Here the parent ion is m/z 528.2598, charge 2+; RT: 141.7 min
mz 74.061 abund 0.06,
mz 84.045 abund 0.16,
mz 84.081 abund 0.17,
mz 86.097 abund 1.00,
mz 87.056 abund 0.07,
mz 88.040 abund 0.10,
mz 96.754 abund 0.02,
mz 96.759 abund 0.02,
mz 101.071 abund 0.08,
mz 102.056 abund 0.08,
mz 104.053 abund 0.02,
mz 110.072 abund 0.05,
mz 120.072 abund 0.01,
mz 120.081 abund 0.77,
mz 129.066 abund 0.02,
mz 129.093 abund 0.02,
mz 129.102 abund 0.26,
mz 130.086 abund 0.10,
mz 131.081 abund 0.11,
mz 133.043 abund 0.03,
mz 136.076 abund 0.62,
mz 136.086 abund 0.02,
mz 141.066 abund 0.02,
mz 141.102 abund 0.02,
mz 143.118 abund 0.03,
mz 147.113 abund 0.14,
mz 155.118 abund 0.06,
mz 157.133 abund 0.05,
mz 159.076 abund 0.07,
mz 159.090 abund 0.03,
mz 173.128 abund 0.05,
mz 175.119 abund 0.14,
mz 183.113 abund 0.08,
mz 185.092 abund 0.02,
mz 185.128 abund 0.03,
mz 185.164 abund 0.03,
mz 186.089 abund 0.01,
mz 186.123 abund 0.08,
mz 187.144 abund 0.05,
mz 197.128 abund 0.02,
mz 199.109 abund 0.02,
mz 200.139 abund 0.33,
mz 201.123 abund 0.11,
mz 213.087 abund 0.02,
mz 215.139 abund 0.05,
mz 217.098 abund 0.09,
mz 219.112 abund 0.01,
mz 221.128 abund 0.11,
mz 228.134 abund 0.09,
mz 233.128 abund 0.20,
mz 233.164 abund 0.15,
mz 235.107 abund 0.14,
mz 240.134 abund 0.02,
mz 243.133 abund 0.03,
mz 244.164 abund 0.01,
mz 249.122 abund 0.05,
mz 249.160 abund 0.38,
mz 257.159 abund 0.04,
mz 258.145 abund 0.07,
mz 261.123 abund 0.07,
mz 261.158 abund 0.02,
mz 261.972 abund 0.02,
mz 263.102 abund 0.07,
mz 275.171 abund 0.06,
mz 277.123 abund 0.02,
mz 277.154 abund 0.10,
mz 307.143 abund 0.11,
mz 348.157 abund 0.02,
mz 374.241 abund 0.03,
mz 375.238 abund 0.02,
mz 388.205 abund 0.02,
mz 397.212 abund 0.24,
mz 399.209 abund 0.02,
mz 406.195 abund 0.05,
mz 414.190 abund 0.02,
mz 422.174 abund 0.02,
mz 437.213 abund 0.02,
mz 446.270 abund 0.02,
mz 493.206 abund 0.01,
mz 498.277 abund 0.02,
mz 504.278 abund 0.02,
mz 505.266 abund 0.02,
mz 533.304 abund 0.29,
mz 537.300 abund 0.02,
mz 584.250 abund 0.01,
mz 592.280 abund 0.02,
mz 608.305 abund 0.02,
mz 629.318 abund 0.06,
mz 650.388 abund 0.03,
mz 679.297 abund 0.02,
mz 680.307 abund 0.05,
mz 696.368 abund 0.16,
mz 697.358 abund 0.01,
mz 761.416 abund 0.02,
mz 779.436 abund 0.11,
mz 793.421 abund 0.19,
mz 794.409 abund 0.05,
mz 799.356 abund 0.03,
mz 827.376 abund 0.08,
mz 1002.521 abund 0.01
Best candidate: FDPYSASLR - 0.99
Mods: none
Formula: C48H70N12O15
Calculated monoisotopic mass: 1054.5084 Da
Error: -3.1 ppm
Matched intensity: 51%
Bonds covered: 6 of 8
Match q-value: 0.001
Source protein: GST N-terminal domain-containing protein (TRIADDRAFT_33986, B3SDJ7)
Observed mass: 1054.505 Da
Residues whose order the peaks leave open: F1-D2, S7-L8
Fragment annotation: 86.097: imm L/I | 88.040: imm D | 120.081: imm F | 131.081: int SA-CO | 136.076: imm Y | 141.066: int SA-H2O | 159.076: int SA | 173.128: int SL-CO | 175.119: y1 | 183.113: int SL-H2O | 185.092: int DP-CO | 201.123: int SL | 213.087: int DP | 233.128: int PY-CO | 235.107: a2 | 261.123: int PY | 263.102: b2 | 348.157: int PYS | 375.238: y3 | 388.205: y7-H2O 2+ | 397.212: y7 2+ | 446.270: y4 | 533.304: y5 | 696.368: y6 | 793.421: y7

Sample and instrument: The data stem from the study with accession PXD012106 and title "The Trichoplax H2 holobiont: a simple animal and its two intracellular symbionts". Taxonomy: Trichoplax sp. H2. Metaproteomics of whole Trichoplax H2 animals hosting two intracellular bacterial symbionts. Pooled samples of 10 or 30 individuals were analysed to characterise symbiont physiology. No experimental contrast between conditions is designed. For digestion, trypsin was used. The fragmentation method was HCD, and the measurements were made on Q Exactive.